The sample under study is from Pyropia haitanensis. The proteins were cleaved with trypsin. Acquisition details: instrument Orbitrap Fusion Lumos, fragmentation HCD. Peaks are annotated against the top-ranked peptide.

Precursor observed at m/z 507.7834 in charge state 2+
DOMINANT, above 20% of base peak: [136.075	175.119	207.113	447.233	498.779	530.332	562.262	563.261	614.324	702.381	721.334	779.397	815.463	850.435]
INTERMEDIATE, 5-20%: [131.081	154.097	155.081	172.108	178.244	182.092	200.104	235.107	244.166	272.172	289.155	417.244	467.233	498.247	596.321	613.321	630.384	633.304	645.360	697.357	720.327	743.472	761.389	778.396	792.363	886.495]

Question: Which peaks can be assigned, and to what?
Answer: a2 (172.108); y1 (175.119); b2-H2O (182.092); b2 (200.104); y3 (417.244); b5-H2O (467.233); precursor-H2O++ (498.779); y4 (530.332); y5 (645.360); y6 (702.381); y7 (815.463); y8 (886.495)

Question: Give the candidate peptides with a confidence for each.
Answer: QAIGDLLER
Estimated confidence: confident, 99%
Lower-ranked matches: none found
Probable co-eluting peptide: TPITEAIASADSQGR [z=3] - y4 (447.233); y5 (562.262); b6 (613.321); y7 (720.327)